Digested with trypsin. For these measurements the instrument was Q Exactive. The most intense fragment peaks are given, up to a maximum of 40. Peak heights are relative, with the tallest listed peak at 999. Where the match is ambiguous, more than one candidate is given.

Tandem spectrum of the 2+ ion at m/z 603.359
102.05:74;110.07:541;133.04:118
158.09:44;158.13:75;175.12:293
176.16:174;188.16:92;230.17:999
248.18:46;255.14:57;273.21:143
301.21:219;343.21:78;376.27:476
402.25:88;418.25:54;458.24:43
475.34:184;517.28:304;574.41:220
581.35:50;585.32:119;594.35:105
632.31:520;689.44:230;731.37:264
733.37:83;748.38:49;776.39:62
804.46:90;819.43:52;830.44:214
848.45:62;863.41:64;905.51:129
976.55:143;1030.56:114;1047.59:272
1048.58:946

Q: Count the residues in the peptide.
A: Its length is 7 residues.

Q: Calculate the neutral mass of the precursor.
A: In daltons, 1204.703, from (m/z − 1.00728) × 2.

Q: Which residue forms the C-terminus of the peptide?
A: K, lysine.

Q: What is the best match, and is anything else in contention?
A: [+229.1629]-ATDDVVK[+229.1629]
Posterior probability: 0.99

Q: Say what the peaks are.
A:
tag ion	230.17
b4	632.31
y1	376.27
b3	517.28
b5	731.37
y4	689.44
y3	574.41
b1	301.21
b6	830.44
y2	475.34
a1	273.21
y6	905.51
precursor-H2O(2+)	594.35
y5	804.46
b2	402.25

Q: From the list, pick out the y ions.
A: y1, y2, y3, y4, y5 and y6.

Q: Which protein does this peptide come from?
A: Uncharacterized protein (NEMVEDRAFT_v1g170634, A7SHA4), residues 88 to 94.